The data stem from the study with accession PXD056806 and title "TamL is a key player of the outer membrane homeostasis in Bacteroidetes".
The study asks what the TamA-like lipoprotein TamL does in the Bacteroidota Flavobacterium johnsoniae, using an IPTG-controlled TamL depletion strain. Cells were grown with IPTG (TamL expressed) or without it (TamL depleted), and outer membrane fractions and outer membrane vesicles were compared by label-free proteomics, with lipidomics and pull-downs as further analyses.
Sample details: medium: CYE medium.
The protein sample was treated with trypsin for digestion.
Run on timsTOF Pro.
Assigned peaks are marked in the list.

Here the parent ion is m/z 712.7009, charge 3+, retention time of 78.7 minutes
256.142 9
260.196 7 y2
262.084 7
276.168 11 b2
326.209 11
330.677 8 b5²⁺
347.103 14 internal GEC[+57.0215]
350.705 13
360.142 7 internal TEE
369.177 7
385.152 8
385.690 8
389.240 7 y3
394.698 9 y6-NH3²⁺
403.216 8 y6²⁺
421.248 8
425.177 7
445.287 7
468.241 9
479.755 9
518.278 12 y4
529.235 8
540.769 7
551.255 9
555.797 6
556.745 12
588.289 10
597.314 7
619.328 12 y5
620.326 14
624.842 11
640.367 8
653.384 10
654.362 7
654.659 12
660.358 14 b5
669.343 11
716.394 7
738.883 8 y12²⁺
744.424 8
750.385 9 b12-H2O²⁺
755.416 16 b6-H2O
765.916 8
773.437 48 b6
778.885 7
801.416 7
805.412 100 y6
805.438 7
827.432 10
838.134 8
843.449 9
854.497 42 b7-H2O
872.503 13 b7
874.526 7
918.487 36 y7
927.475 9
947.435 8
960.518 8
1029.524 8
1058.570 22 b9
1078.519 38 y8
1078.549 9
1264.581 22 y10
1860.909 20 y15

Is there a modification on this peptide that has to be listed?
Yes, it carries carbamidomethylation on C10.

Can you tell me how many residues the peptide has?
17 residues in total.

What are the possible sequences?
FKTPWLVGEC[+57.0215]IWTEELK (99%)

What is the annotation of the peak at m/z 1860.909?
m/z 1860.909 = y15; the last 15 residues (TPWLVGECIWTEELK), charge 1+.